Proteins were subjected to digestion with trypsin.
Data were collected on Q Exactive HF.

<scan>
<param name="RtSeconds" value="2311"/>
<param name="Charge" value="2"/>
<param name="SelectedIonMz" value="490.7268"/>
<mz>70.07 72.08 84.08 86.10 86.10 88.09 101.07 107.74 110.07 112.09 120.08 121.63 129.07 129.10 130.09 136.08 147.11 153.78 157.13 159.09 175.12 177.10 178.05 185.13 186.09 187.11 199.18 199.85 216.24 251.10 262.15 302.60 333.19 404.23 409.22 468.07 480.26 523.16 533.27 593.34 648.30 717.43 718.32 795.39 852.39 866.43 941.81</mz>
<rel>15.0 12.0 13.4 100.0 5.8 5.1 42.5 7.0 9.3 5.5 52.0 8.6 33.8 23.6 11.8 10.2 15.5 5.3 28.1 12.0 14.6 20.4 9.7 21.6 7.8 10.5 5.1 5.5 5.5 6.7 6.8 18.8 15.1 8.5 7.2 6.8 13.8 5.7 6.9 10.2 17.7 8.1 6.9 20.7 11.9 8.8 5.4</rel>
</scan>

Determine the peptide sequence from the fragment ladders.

The precursor is at m/z 490.7268, its charge is 2+, and its neutral mass is 979.439 Da.

The y-ion series, read from the C-terminus, with a start of 19.018 (water plus a proton):
y1 147.11: +128.09 = K
y2 333.19: +186.08 = W
y3 404.23: +71.04 = A
y4 533.27: +129.04 = E
y5 648.30: +115.03 = D
y7 852.39: +204.09 = perhaps F + G (order unknown)
Subtract the last y ion from the whole peptide (MH+): 128.06 = perhaps Q, or A + G (order unknown)

b series, N-terminal residue first, counted from a proton (1.007):
b ion 129.07: +128.06 = perhaps Q, or A + G (order unknown)
b ion 186.09: +57.02 = G

From b 186.09, y 648.30 and the neutral mass: 147.06 = F

Partial sequence: [128.06 Da]GFDEAWK.

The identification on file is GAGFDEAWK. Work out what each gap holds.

The gap of 128.06 is GA, calculated 128.059.
Its calculated mass is 979.440 Da, and the precursor gives 979.439.

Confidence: very high
Interpreted peaks: 84.08 is immonium K-17 | 101.07 is a2 | 120.08 is immonium F | 129.07 is b2 | 129.10 is y1-18 | 130.09 is y1-17 | 147.11 is y1 | 159.09 is immonium W | 186.09 is b3 | 333.19 is y2 | 404.23 is y3 | 533.27 is y4 | 648.30 is y5 | 852.39 is y7